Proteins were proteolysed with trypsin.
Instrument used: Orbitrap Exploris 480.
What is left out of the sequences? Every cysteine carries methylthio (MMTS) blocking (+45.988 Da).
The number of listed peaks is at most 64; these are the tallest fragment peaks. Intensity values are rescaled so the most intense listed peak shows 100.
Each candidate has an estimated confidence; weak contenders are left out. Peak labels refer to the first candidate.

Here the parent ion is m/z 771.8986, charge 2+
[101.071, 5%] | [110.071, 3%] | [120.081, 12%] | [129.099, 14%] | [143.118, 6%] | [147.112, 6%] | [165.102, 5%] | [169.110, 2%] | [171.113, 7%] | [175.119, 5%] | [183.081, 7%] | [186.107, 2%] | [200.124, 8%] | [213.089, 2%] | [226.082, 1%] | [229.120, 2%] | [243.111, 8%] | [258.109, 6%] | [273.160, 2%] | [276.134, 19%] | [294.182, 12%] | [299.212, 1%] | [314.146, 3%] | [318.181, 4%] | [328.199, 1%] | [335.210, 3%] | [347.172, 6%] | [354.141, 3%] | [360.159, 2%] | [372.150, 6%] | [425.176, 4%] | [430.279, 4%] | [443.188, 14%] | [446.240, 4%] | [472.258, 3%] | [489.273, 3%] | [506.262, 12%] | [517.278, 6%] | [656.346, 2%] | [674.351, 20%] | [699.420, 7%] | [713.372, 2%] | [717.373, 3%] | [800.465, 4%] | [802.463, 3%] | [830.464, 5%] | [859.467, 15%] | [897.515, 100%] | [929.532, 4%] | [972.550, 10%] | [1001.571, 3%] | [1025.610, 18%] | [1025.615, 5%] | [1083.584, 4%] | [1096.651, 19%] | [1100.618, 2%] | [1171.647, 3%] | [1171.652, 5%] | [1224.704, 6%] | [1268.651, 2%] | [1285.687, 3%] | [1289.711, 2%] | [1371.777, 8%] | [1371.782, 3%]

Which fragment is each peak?
y1 (147.112), y2 (294.182), y4 (506.262), y6 (674.351), y8 (859.467), y9 (972.550), y10 (1100.618), y11 (1171.647), y12 (1285.687), b3 (258.109), b4 (372.150), b5 (443.188), y6-H2O (656.346), y10-NH3 (1083.584), b4-H2O (354.141), b5-H2O (425.176), AGN internal (243.111), NAQ internal (314.146), imm(Q) (101.071), imm(F) (120.081)

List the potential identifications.
[Acetyl]-SAGNAQIGKPAPDFK
ID confidence: 99%
Looks chimeric with: AVFQAKPTPLSVQR/2 at m/z 771.44, with b2 (171.113), y1 (175.119), b3 (318.181), b4 (446.240), b5 (517.278), y6 (699.420), y7 (800.465), y8 (897.515), y9 (1025.610), y10 (1096.651), y11 (1224.704), y12 (1371.777)